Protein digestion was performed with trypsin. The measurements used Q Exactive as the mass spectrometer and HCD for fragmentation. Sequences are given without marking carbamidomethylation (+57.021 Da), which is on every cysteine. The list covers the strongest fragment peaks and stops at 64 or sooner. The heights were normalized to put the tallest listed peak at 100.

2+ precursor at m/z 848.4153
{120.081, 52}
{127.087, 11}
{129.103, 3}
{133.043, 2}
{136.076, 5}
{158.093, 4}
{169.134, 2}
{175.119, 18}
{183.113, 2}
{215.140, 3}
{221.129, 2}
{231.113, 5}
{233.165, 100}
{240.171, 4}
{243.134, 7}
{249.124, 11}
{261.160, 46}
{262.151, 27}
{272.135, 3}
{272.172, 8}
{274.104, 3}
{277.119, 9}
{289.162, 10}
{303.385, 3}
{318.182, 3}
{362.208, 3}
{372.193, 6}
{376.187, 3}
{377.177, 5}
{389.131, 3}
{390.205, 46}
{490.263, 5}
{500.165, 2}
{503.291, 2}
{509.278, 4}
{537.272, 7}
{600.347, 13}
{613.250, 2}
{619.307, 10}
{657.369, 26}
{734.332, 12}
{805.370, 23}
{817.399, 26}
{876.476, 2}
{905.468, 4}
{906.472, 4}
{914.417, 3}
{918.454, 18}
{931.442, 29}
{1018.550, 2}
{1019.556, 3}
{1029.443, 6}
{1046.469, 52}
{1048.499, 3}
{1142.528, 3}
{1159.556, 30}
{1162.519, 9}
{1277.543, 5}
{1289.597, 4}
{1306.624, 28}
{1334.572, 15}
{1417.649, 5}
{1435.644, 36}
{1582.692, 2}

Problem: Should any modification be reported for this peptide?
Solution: Yes, the peptide has deamidation on N6.

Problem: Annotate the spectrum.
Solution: {"175.119": "y1 +R", "289.162": "y2 +N", "503.291": "y4 +IT", "600.347": "y5 +P", "657.369": "y6 +G", "817.399": "y7 +C", "931.442": "y8 +N", "1046.469": "y9 +N(+0.98)", "1159.556": "y10 +L", "261.160": "b2 +FI", "390.205": "b3 +E", "537.272": "b4 +F", "1306.624": "b11", "158.093": "y1-NH3", "272.135": "y2-NH3", "914.417": "y8-NH3", "1029.443": "y9-NH3", "1142.528": "y10-NH3", "1417.649": "y12-H2O", "372.193": "b3-H2O", "1289.597": "b11-NH3", "233.165": "a2", "362.208": "a3", "509.278": "a4", "215.140": "IT internal", "243.134": "IE internal", "249.124": "EF-CO internal", "277.119": "EF internal", "376.187": "FLN(+0.98) internal", "120.081": "immonium F", "133.043": "immonium C(cam)"}

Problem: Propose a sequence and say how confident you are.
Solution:
1. FIEFLN(+0.98)NCGPITNR (prob. 0.99)

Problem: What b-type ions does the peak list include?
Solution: b2, b3, b4 and b11.

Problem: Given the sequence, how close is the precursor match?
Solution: Referenced to the computed m/z of 848.4116, the error is +4.4 ppm.

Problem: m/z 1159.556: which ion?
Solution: Peak at m/z 1159.556, assigned y10: the last 10 residues (LNNCGPITNR), charge 1+.

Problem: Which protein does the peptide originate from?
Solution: Putative nucleotide binding protein (HNP89_001349, A0A7J9S5J0), residues 112 to 125 (other genes whose proteins hold it: 1).